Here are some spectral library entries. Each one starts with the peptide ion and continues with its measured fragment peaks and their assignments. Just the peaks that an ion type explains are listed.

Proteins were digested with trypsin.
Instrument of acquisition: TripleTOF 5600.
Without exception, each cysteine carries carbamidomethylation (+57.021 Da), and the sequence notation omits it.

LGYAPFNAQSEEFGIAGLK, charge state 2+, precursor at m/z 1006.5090
```
136.076  6 (immonium Y)
245.126  4 (internal PF)
317.224  7 (y3)
334.182  26 (b3)
359.172  6 (internal PFN)
377.220  8 (a4)
388.261  21 (y4)
405.218  23 (b4)
430.205  7 (internal APFN)
558.367  7 (y6)
649.338  9 (b6)
705.429  10 (y7)
746.343  6 (b7-NH3)
795.411  6 (y15-H2O(2+))
795.899  4 (y15-NH3(2+))
804.406  72 (y15(2+))
839.920  24 (y16(2+))
963.523  16 (y9)
1050.543  34 (y10)
1161.526  4 (b11-NH3)
1178.618  27 (y11)
1232.592  5 (y12-NH3)
1249.633  29 (y12)
1363.685  29 (y13)
1454.652  6 (b13)
1510.745  10 (y14)
1607.802  100 (y15)
1624.767  4 (b15)
1678.829  9 (y16)
1695.778  6 (b16)
```
Match confidence: 99%

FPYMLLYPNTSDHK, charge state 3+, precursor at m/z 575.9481
```
110.071  13 (immonium H)
120.081  23 (immonium F)
136.076  60 (immonium Y)
147.111  5 (y1)
212.101  8 (internal PN)
217.137  16 (a2)
233.129  31 (internal PY-CO)
245.130  16 (b2)
261.125  51 (internal PY)
266.161  16 (y2-H2O)
284.171  25 (y2)
358.217  6 (internal MLL)
382.172  6 (y3-NH3)
392.162  39 (internal PYM)
408.186  9 (b3)
486.232  11 (y4)
505.249  24 (internal PYML)
539.228  13 (b4)
570.264  7 (precursor-NH3(3+))
587.277  7 (y5)
618.331  22 (internal PYMLL)
684.297  7 (y6-NH3)
701.320  27 (y6)
765.408  34 (b6)
780.365  13 (y7-H2O)
781.357  15 (y7-NH3)
798.373  100 (y7)
928.462  12 (b7)
1074.528  2 (y9)
```
Match confidence: 98%

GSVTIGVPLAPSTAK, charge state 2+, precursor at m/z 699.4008
```
129.103  2 (y1-H2O)
147.115  1 (y1)
216.135  2 (a3)
226.122  5 (b3-H2O)
244.130  3 (b3)
268.129  4 (internal PST-H2O)
286.138  2 (internal PST)
327.169  7 (b4-H2O)
345.177  8 (b4)
406.233  2 (y4)
440.253  14 (b5-H2O)
458.259  3 (b5)
485.281  3 (y5-H2O)
497.275  4 (b6-H2O)
503.279  29 (y5)
574.324  10 (y6)
586.362  4 (a7)
596.333  13 (b7-H2O)
614.353  14 (b7)
784.459  100 (y8)
883.527  7 (y9)
895.519  2 (b10)
940.543  50 (y10)
1053.635  9 (y11)
1154.699  2 (y12)
```
Match confidence: 99%

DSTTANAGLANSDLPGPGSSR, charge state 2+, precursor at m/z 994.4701
```
252.134  2 (internal PGP)
262.149  2 (y2)
286.103  1 (b3-H2O)
358.171  1 (internal TANA)
387.146  1 (b4-H2O)
503.249  3 (y5)
560.281  1 (y6)
643.267  3 (b7-H2O)
657.336  42 (y7)
661.279  6 (b7)
701.264  1 (b8-NH3)
770.417  12 (y8)
831.400  2 (b9)
885.405  4 (b10-NH3)
902.418  7 (b10)
972.472  4 (y10)
985.480  2 (precursor-H2O(2+))
985.961  3 (precursor-NH3(2+))
1016.477  3 (b11)
1086.529  9 (y11)
1103.491  1 (b12)
1157.554  17 (y12)
1218.507  5 (b13)
1270.626  3 (y13)
1313.620  4 (b14-H2O)
1314.593  3 (b14-NH3)
1327.638  20 (y14)
1331.601  11 (b14)
1398.678  6 (y15)
1495.734  1 (y16-NH3)
1512.726  7 (y16)
1583.791  4 (y17)
1987.929  100 (precursor)
```
Match confidence: 99%

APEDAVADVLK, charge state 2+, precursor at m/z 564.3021
```
141.100  29 (a2)
147.114  29 (y1)
413.165  43 (b4)
528.776  100 (y10(2+))
545.327  75 (y5)
644.396  29 (y6)
715.431  43 (y7)
830.455  86 (y8)
959.503  57 (y9)
```
Match confidence: 99%